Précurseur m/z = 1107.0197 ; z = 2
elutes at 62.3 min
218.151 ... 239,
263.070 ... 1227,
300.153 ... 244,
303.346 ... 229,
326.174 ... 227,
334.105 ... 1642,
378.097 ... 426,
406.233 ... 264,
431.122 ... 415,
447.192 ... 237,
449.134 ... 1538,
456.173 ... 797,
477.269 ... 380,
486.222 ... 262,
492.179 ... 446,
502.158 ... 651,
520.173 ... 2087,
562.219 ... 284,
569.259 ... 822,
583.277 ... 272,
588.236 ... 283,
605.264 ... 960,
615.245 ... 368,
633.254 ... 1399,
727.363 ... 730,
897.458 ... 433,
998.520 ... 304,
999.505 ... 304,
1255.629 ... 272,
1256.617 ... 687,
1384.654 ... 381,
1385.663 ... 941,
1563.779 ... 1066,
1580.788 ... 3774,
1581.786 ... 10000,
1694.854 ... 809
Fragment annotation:
* 218.151 = y2
* 406.233 = y4
* 477.269 = y5
* 727.363 = y7
* 897.458 = y9
* 998.520 = y10
* 1255.629 = y12
* 1384.654 = y13
* 1580.788 = y15
* 334.105 = b3
* 449.134 = b4
* 520.173 = b5
* 633.254 = b6
* 1563.779 = y15-NH3
* 431.122 = b4-H2O
* 456.173 = b5-CH4SO
* 502.158 = b5-H2O
* 569.259 = b6-CH4SO
* 615.245 = b6-H2O
* 492.179 = a5
* 605.264 = a6
* 263.070 = int(DM(ox))
* 326.174 = int(PVE)
* 378.097 = int(DM(ox)D)
* 447.192 = int(M(ox)DAL)
* 486.222 = int(VEEQ)
* 583.277 = int(PVEEQ)
Leading candidate: ADM(ox)DALPVEEQTGLSYASTAK
Estimated confidence: 0.99
Elemental formula: C93H149N23O37S; Cleavages seen: 12 of 20; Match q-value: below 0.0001; Observed mass: 2212.025 Da

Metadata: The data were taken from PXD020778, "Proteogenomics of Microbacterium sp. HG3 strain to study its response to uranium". The biological source of the sample is Microbacterium sp. The sample: strain: HG3. The digest was prepared with trypsin. Which instrument? Q Exactive HF.